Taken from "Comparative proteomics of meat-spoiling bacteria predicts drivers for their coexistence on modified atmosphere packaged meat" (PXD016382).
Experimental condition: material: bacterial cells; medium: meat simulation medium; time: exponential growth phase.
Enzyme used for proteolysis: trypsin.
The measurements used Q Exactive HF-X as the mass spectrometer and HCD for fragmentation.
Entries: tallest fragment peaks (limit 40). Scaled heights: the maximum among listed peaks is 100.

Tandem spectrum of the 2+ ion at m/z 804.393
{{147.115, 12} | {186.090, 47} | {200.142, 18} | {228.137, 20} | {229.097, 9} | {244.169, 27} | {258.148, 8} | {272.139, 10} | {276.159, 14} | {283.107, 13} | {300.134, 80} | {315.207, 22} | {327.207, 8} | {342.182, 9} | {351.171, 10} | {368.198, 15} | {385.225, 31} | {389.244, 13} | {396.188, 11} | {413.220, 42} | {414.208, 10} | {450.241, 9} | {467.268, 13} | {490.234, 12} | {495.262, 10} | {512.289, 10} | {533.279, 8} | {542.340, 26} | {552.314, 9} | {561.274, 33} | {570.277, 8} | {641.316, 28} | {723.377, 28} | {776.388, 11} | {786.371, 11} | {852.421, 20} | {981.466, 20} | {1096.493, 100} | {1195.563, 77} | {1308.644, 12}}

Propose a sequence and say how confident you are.
1. ANNLVDEEGNYIEK - firm

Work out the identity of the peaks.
{"y9": 1096.493, "b3": 300.134, "y10": 1195.563, "b2": 186.090, "b4": 413.220, "a4": 385.225, "y6": 723.377, "y8": 981.466, "y7": 852.421, "internal NL": 228.137, "internal NL-CO": 200.142, "y2": 276.159, "y3": 389.244, "b3-NH3": 283.107, "y11": 1308.644, "y1": 147.115, "b4-NH3": 396.188, "b5": 512.289, "b5-NH3": 495.262, "a3": 272.139, "internal NNL": 342.182, "y4": 552.314, "internal NN": 229.097, "y2-H2O": 258.148, "internal NLV": 327.207}